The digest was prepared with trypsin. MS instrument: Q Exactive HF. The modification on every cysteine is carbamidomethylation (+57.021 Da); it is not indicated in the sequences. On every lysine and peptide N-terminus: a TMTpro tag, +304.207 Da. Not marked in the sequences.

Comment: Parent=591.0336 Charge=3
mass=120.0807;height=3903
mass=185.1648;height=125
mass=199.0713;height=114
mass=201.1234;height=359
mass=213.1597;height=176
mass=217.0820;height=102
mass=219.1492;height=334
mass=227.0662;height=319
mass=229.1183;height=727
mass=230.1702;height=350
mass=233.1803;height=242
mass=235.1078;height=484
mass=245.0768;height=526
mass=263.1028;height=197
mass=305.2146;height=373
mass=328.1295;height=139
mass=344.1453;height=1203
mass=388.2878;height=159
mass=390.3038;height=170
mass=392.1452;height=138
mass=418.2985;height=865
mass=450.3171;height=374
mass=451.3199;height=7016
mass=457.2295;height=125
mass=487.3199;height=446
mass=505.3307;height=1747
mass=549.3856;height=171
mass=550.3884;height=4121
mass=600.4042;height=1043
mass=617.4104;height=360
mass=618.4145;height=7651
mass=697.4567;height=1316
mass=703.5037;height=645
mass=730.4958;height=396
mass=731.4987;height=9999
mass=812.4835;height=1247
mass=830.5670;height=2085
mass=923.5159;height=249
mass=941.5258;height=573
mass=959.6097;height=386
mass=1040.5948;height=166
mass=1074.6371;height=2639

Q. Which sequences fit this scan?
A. {"LSLIVEDFVK": "99%"}

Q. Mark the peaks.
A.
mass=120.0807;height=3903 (imm. F)
mass=185.1648;height=125 (int(IV-CO))
mass=199.0713;height=114 (?)
mass=201.1234;height=359 (int(SL))
mass=213.1597;height=176 (int(IV))
mass=217.0820;height=102 (int(ED-CO))
mass=219.1492;height=334 (?)
mass=227.0662;height=319 (int(ED-H2O))
mass=229.1183;height=727 (int(VE))
mass=230.1702;height=350 (?)
mass=233.1803;height=242 (?)
mass=235.1078;height=484 (int(DF-CO))
mass=245.0768;height=526 (int(ED))
mass=263.1028;height=197 (int(DF))
mass=305.2146;height=373 (tag ion)
mass=328.1295;height=139 (?)
mass=344.1453;height=1203 (int(VED))
mass=388.2878;height=159 (?)
mass=390.3038;height=170 (a1)
mass=392.1452;height=138 (int(EDF))
mass=418.2985;height=865 (b1)
mass=450.3171;height=374 (?)
mass=451.3199;height=7016 (y1)
mass=457.2295;height=125 (int(IVED))
mass=487.3199;height=446 (b2-H2O)
mass=505.3307;height=1747 (b2)
mass=549.3856;height=171 (?)
mass=550.3884;height=4121 (y2)
mass=600.4042;height=1043 (b3-H2O)
mass=617.4104;height=360 (?)
mass=618.4145;height=7651 (b3)
mass=697.4567;height=1316 (y3)
mass=703.5037;height=645 (a4)
mass=730.4958;height=396 (?)
mass=731.4987;height=9999 (b4)
mass=812.4835;height=1247 (y4)
mass=830.5670;height=2085 (b5)
mass=923.5159;height=249 (y5-H2O)
mass=941.5258;height=573 (y5)
mass=959.6097;height=386 (b6)
mass=1040.5948;height=166 (y6)
mass=1074.6371;height=2639 (b7)

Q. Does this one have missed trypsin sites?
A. It has none.